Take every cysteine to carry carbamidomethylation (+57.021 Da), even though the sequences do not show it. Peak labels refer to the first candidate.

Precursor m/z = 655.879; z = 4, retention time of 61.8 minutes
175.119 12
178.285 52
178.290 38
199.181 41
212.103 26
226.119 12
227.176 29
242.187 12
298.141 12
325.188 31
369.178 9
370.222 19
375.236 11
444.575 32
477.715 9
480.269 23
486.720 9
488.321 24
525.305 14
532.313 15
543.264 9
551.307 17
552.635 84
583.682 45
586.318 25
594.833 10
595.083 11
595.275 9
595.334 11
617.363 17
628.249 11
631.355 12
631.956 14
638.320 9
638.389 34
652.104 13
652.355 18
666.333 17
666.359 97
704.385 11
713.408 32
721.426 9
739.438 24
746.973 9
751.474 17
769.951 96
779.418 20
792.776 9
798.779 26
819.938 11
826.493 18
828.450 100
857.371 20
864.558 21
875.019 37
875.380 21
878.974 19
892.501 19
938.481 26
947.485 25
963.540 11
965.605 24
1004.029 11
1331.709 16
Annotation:
| m/z | ion |
|---|---|
| 175.119 | y1 |
| 480.269 | y4 |
| 551.307 | y5 |
| 666.333 | y6 |
| 779.418 | y7 |
| 892.501 | y8 |
| 963.540 | y9 |
| 1331.709 | y13 |
| 666.359 | y13++ |
| 444.575 | y13+++ |
| 828.450 | y16++ |
| 552.635 | y16+++ |
| 878.974 | y17++ |
| 586.318 | y17+++ |
| 798.779 | y23+++ |
| 227.176 | b2 |
| 638.389 | b6 |
| 751.474 | b7 |
| 864.558 | b8 |
| 965.605 | b9 |
| 819.938 | y16-NH3++ |
| 199.181 | a2 |
| 212.103 | int PN |
| 226.119 | int PQ |
| 298.141 | int PEA |
| 325.188 | int PQV |
| 369.178 | int PEAA |
| 525.305 | int PQVSL |
Possible identities:
#1 LLPQVSLITPNLPEAAALLDAPHAR 99%
Theoretical neutral mass: 2619.4748 Da
Backbone bonds with an ion: 13 of 24
Protein match: Hydroxymethylpyrimidine/phosphomethylpyrimidine kinase (thiD, P76422)
Location: 129-153
Taxon: Escherichia coli
Stretches of unproven order: P3-S6, P10-L12, P13-A16, P22-A24

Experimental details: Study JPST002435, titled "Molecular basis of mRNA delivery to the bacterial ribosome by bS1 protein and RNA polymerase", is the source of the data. The specimen is from Escherichia coli. The sample: fraction: peptide SEC fraction 6. Proteolysis: trypsin. MS/MS on Orbitrap Fusion Lumos, fragmentation by HCD.